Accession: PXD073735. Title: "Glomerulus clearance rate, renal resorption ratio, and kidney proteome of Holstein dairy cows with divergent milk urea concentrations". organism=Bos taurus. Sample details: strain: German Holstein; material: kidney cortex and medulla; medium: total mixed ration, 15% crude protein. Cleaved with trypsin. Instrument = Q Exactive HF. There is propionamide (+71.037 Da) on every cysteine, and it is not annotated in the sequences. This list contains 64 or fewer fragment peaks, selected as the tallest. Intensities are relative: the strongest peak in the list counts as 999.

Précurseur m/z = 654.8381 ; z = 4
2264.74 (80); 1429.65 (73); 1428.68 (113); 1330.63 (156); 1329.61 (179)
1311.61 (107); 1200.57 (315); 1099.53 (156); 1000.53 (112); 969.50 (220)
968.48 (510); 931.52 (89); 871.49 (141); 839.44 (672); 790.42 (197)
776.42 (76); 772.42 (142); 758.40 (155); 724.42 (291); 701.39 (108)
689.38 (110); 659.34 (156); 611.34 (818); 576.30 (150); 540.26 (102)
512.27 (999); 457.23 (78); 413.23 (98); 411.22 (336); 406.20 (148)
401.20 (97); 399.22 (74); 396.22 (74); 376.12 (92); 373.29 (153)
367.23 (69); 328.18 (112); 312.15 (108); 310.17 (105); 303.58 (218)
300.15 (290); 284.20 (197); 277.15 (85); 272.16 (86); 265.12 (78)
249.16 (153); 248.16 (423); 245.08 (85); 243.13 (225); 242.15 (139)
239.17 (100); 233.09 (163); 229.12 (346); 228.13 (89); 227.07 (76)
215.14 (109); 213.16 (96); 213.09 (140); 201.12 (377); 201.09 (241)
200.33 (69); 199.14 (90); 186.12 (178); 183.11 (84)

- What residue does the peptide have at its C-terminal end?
  Lysine, i.e. K.

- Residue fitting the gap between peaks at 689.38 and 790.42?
  Difference 101.04, in line with threonine (T) (residue mass 101.05).

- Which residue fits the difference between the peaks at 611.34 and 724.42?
  For a gap of 113.08, the match is leucine or isoleucine (L/I), with residue mass 113.08.

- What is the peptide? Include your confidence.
  GILEYLTVAEVVETMEDLVTYTK
Confidence in the match: 99%

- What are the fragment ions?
  248.16 y2; 411.22 y3; 512.27 y4; 611.34 y5; 724.42 y6; 839.44 y7; 968.48 y8; 1099.53 y9; 1200.57 y10; 1329.61 y11; 1428.68 y12; 284.20 b3; 413.23 b4; 576.30 b5; 689.38 b6; 790.42 b7; 1311.61 y11-18; 772.42 b7-18; 871.49 b8-18; 183.11 internal TV-18; 199.14 internal VV; 201.09 internal AE; 201.12 internal TV; 213.16 internal LV; 215.14 internal LT; 227.07 internal ED-18; 229.12 internal EV; 233.09 internal TM; 243.13 internal LE; 245.08 internal ED; 249.16 internal YL-28; 265.12 internal TY; 272.16 internal TVA; 277.15 internal YL; 300.15 internal VAE; 310.17 internal EVV-18; 328.18 internal EVV; 376.12 internal MED; 399.22 internal VAEV; 401.20 internal TVAE; 406.20 internal LEY; 457.23 internal EVVE

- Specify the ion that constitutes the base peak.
  At m/z 512.27 the ion is y4, which denotes the last 4 residues (TYTK), charge 1+.

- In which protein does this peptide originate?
  Vinculin (VCL, A0ABI0NNT6), residues 140 to 162 (not unique: other genes encoding it, 1).